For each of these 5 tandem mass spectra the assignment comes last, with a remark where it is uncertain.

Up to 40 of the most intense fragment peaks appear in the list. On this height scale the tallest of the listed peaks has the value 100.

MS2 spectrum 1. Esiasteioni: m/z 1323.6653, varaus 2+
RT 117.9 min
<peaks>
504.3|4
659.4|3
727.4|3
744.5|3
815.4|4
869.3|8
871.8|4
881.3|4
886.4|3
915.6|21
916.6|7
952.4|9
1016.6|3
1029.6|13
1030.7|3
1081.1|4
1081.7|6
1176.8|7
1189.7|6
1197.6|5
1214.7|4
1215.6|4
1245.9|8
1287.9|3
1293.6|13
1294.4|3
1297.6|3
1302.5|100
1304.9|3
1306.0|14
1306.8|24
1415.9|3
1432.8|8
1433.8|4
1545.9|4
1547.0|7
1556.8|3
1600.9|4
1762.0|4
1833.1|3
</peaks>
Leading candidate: (carb)-LLSEEEAASQIQQFNPGRTPYPK
Confidence in the match: 85%
Alternative assignments: anything else, probability 15%
Modifications: carbamylation on the N-terminus | Molecular formula: C116H180N32O39 | Share of listed intensity explained: 36% | Observed mass: 2645.316 Da
Assignments:
504.3: y4
727.4: b6-17
815.4: b7
881.3: y15(2+)
886.4: b8
915.6: y8
952.4: y17(2+)
1016.6: y18(2+)
1029.6: y9
1030.7: y9 isotope
1081.1: y19(2+)
1176.8: y10
1197.6: b11-17
1214.7: b11
1245.9: y22(2+)
1304.9: y11
1415.9: y12-17
1432.8: y12
1433.8: y12 isotope
1545.9: y13
1600.9: b14-17

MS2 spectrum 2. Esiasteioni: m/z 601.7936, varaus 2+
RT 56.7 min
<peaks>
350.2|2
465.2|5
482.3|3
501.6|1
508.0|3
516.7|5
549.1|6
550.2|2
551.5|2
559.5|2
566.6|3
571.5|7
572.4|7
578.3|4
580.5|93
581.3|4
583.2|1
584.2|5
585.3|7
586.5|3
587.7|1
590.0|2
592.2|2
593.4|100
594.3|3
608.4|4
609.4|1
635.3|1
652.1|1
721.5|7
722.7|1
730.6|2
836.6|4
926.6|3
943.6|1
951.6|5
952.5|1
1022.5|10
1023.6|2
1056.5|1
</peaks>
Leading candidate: (carb)-HADDLGYQLK
Confidence in the match: 90%
Modifications: carbamylation on the N-terminus | Molecular formula: C52H79N15O18 | Share of listed intensity explained: 16% | Observed mass: 1201.573 Da
Assignments:
465.2: b4-17
482.3: b4
551.5: y4
578.3: b5-17
608.4: y5
609.4: y5 isotope
721.5: y6
836.6: y7
951.6: y8
952.5: y8 isotope
1022.5: y9
1023.6: y9 isotope
1056.5: b9

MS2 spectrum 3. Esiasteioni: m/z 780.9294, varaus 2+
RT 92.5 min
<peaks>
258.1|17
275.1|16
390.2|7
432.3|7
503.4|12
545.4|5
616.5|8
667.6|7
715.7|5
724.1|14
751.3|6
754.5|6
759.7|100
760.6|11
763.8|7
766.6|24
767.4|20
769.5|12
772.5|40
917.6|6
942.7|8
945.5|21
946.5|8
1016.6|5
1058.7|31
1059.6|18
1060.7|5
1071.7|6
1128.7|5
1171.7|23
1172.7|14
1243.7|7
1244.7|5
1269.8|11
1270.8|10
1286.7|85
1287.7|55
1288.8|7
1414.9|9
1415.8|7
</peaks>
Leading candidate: (carb)-ALGNNRLYILDQK
Confidence in the match: 90%
Modifications: carbamylation on the N-terminus | Molecular formula: C68H113N21O21 | Share of listed intensity explained: 54% | Observed mass: 1559.844 Da
Assignments:
275.1: y2
503.4: y4
616.5: y5
667.6: y11(2+)
724.1: y12(2+)
754.5: a7
917.6: a8
945.5: b8
946.5: b8 isotope
1058.7: b9
1059.6: b9 isotope
1171.7: b10
1172.7: b10 isotope
1269.8: b11-17
1270.8: b11-17 isotope
1286.7: b11
1287.7: b11 isotope
1414.9: b12
1415.8: b12 isotope

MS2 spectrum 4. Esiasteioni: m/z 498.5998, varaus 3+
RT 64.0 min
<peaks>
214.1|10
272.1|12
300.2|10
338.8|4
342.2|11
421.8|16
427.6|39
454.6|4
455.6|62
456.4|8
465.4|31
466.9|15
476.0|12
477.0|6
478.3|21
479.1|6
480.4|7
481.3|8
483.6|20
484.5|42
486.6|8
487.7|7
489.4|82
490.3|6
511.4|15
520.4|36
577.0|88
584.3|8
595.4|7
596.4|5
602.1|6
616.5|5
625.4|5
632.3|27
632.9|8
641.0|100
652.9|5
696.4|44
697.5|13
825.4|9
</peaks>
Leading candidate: (carb)-GIQLEPHPFERK
Confidence in the match: 80%
Alternative assignments: anything else, probability 20%
Observed mass: 1492.778 Da
Assignments:
214.1: b2
272.1: y6(3+)
338.8: y5(2+)
342.2: b3
427.6: y10(3+)
455.6: y7(2+)
465.4: y11(3+)
511.4: y8-18(2+)
520.4: y8(2+)
577.0: y9(2+)
584.3: b5
641.0: y10(2+)

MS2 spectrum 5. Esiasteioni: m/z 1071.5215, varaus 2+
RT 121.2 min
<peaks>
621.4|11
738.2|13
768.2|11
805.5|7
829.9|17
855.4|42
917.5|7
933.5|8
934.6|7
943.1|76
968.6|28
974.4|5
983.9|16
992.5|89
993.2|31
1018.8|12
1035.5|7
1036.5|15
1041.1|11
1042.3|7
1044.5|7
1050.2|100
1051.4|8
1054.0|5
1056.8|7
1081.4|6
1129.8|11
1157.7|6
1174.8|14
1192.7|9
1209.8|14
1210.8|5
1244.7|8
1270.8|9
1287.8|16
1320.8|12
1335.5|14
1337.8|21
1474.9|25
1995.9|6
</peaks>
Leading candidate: (carb)-DVPEALHQQILSFC(cam)EANK
Confidence in the match: 80%
Alternative assignments: anything else, probability 20%
Observed mass: 2141.028 Da
Assignments:
621.4: y5
738.2: y12(2+)
768.2: y6
805.5: b7
829.9: y14(2+)
855.4: y7
933.5: b8
943.1: y16(2+)
968.6: y8
983.9: y17-18(2+)
992.5: y17(2+)
1044.5: b9-17
1157.7: b10-17
1174.8: b10
1192.7: y10-17
1209.8: y10
1210.8: y10 isotope
1270.8: b11-17
1287.8: b11
1320.8: y11-17
1337.8: y11
1474.9: y12
1995.9: b17

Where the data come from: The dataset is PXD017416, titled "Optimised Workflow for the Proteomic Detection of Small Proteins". The origin of the sample is Bacillus subtilis subsp. subtilis str. 168. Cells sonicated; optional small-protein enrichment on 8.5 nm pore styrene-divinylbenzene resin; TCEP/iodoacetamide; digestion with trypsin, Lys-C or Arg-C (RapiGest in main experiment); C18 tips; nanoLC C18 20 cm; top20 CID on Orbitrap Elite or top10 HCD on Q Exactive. Sample conditions: strain: 168 trp+; material: cells; extract: Lys-C digest; method: LTQ Orbitrap Elite, CID. Digestion protease: trypsin. Ions fragmented via CID. Expect fragment mass errors of up to 0.5 m/z.